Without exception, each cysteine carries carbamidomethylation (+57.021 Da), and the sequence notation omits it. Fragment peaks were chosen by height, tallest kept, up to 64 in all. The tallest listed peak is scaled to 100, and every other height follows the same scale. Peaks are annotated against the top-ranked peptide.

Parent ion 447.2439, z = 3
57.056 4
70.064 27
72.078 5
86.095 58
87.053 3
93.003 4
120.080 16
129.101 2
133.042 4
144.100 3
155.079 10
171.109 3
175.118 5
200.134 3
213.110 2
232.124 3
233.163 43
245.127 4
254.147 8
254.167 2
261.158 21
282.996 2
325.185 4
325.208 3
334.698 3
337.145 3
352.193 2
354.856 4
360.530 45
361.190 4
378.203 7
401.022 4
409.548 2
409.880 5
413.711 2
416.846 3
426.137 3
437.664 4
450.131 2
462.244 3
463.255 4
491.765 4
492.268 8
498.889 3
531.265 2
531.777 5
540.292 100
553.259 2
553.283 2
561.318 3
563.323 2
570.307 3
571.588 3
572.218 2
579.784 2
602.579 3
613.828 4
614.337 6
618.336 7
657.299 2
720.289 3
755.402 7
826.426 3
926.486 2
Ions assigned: y1 (175.118) | y4 (561.318) | y5 (618.336) | y6 (755.402) | y6++ (378.203) | y7 (826.426) | y8++ (463.255) | y9++ (491.765) | y10++ (540.292) | y10+++ (360.530) | y11++ (613.828) | b2 (261.158) | y10-NH3++ (531.777) | a2 (233.163) | FP internal (245.127) | PGVA internal (325.185) | PGVAH internal (462.244) | immonium P (70.064) | immonium V (72.078) | immonium L/I (86.095) | immonium F (120.080)
Best hit: IFPGVAHGWTVR
Confidence in the match: good, 90%
Not ruled out: none
Elemental formula: C64H94N18O14; Error: -7.3 ppm; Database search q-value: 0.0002; Order not shown by the fragments: W9-V11

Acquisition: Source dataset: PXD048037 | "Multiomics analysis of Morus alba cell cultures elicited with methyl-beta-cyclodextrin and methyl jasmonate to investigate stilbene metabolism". Material from Morus alba was analysed. Digested with trypsin. The spectra come from 6550 iFunnel Q-TOF LC/MS, and fragmentation was by CID.